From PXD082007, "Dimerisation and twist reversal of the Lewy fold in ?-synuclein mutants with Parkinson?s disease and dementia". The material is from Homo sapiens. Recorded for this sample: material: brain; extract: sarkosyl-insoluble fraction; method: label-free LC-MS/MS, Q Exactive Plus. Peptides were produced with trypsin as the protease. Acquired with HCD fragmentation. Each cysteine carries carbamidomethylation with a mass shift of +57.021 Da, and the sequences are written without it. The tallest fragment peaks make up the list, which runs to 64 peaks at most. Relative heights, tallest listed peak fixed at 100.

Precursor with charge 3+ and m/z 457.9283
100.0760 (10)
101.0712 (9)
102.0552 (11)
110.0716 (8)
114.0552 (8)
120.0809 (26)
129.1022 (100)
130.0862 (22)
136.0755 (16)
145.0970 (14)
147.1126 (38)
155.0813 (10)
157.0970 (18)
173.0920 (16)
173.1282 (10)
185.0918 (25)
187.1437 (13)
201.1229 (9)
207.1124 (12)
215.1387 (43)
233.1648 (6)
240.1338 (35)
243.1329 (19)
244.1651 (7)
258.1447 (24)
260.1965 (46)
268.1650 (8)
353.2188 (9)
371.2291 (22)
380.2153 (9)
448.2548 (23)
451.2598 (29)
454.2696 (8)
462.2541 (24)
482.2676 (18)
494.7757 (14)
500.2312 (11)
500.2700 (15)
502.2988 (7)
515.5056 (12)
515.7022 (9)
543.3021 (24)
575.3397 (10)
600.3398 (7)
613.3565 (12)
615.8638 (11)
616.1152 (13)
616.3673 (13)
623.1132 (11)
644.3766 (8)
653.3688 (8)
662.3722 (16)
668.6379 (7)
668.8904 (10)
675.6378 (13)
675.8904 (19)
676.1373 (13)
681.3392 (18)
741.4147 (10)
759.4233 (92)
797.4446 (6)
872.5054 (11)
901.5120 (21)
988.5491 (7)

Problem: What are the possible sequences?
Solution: {"LEEKIPSISDLK": "confident, 99%"}

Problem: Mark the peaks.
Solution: 147.1126: y1 | 260.1965: y2 | 462.2541: y4 | 575.3397: y5 | 662.3722: y6 | 759.4233: y7 | 380.2153: y7^2 | 872.5054: y8 | 243.1329: b2 | 500.2700: b4 | 613.3565: b5 | 797.4446: b7 | 129.1022: y1-H2O | 130.0862: y1-NH3 | 741.4147: y7-H2O | 215.1387: a2 | 353.2188: EKI-H2O internal | 371.2291: EKI internal | 500.2312: PSISD internal | 102.0552: immonium E